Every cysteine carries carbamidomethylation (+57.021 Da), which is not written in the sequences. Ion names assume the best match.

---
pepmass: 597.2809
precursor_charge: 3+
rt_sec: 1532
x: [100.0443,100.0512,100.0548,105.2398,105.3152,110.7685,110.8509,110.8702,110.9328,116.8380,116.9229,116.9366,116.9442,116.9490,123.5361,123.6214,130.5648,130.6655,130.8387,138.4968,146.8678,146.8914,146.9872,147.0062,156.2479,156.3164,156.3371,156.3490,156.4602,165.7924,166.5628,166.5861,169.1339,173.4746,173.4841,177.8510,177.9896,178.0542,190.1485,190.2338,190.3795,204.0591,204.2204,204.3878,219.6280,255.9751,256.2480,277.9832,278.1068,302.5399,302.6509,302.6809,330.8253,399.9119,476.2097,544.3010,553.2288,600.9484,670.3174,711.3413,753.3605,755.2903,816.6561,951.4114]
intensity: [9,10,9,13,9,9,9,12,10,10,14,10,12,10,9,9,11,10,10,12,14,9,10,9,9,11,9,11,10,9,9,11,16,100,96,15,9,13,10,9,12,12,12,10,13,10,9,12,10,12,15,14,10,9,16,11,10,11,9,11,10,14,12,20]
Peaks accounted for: 476.2097 is y9²⁺, 553.2288 is y5, 755.2903 is y7, 951.4114 is y9
Putative peptide: QVAATPEAAPVSDM[Oxidation]GDSK, probability 60%
Precursor neutral mass: 1788.821 Da

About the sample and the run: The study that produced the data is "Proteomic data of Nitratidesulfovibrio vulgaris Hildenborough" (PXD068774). Sample: Nitratidesulfovibrio vulgaris str. Hildenborough. Recorded for this sample: strain: Hildenborough DSM 644; material: whole cell pellet; treatment: no sulfamethoxazole; dose: 0 µM; medium: hydrogen, acetate, sulfate; time: day 31, late stationary phase; extract: tryptic digest of crude extract. For digestion, trypsin was used. Spectra were recorded on Orbitrap Fusion using HCD fragmentation.